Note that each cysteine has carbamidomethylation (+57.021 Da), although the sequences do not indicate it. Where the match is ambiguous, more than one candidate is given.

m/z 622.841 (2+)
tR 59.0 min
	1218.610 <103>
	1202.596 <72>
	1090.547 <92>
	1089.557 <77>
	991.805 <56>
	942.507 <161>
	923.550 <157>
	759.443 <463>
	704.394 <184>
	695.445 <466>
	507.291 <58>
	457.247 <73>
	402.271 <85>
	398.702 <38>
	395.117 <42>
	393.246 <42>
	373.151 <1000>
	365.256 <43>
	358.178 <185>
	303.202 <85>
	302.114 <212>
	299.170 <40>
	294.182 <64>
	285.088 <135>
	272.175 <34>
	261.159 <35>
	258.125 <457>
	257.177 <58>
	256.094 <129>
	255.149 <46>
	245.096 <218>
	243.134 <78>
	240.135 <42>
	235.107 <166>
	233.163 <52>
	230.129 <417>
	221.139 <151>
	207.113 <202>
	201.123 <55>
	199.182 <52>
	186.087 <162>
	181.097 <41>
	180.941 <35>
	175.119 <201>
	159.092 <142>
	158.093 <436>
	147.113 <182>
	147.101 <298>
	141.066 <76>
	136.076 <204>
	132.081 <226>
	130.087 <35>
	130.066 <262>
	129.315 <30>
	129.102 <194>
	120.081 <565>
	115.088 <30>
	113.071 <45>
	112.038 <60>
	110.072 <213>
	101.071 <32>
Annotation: y1 +K (147.113); y3 +GV (303.202); y4 +V (402.271); y7 +PM[+15.9949]L (759.443); b2 +AW (258.125); b3 +D (373.151); y1-H2O (129.102); y1-NH3 (130.087); y7-CH4SO (695.445); y9-CH4SO (923.550); a2 (230.129); internal IPM[+15.9949] (358.178); internal PM[+15.9949]LV (457.247); imm W (159.092)
Best hit: AWDIPM[+15.9949]LVGVK
How sure: very high
Explained intensity: 41%; Protein match: Phosphoenolpyruvate-protein phosphotransferase (ptsI, S5ZX53); Protein positions: 200-210; Neutral mass: 1243.667 Da; Order not shown by the fragments: A1-W2, P5-L7, G9-V10

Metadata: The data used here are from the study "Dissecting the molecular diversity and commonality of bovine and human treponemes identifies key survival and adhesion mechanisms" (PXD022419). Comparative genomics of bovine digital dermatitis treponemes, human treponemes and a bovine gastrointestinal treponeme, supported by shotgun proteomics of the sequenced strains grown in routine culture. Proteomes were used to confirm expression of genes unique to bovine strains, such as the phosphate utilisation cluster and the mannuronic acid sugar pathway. Experimental condition: organism: Treponema pedis; material: cell pellet. Peptides were generated by digestion with trypsin. Note that the instrument was Q Exactive.